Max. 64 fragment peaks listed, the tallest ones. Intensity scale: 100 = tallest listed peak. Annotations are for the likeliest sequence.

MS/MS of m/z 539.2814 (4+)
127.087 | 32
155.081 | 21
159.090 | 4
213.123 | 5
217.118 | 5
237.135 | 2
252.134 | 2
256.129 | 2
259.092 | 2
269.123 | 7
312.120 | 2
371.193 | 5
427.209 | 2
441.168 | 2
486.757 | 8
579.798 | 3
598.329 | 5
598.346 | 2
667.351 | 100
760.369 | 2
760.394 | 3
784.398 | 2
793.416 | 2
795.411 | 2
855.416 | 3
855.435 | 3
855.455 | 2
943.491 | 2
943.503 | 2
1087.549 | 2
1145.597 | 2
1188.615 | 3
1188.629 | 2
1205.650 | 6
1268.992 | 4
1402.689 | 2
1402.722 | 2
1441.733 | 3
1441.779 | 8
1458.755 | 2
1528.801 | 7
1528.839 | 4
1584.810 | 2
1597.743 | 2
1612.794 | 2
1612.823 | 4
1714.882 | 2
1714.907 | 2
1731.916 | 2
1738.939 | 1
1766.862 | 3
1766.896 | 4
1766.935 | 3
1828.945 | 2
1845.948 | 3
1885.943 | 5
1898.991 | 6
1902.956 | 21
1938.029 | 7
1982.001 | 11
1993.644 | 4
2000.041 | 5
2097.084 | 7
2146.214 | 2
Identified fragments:
y2	217.12
y4	371.19
y6	598.33
y8	784.40
y9	855.44
y12	1205.65
y16	1731.92
y17	1845.95
y18	1902.96
y19	2000.04
y19^3	667.35
y20	2097.08
b2	155.08
b3	252.13
y3-18	256.13
y12-17	1188.62
y14-17	1441.78
y15-17	1528.80
y16-17	1714.88
y17-17	1828.95
y18-17	1885.94
y18-17^2	943.49
y19-18	1982.00
b17-17	1766.90
a2	127.09
internal PGN	269.12
imm. W	159.09
Match: GPPGNWSPRPPRAGEARPGPT
Confidence: firm
Share of listed intensity explained: 73%; Cleavages seen: 11 of 20; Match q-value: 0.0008; Source protein: Sequestosome-1 (SQSTM1, Q13501); Organism: Homo sapiens; Measured neutral mass: 2153.096 Da; Order not fixed by the main ion series: W6-R9, P10-R12, G14-E15, A16-R17, P18-G19, P20-T21

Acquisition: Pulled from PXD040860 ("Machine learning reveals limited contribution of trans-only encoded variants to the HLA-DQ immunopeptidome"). The analysed material came from Homo sapiens. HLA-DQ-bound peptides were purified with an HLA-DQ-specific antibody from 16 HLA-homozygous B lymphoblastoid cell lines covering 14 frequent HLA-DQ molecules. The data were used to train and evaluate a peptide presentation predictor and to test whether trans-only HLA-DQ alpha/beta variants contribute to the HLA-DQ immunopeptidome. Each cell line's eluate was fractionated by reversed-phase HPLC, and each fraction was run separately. Conditions of this sample: run type: fraction series; strain: IHW09090; material: HLA-homozygous B lymphoblastoid cells; medium: RPMI with 15% fetal bovine serum and sodium pyruvate; extract: HLA-DQ-bound peptides (SPVL3 antibody affinity eluate); fraction: RP-HPLC fraction 18. The samples were not digested with a protease. What were the spectra measured on? TripleTOF 5600.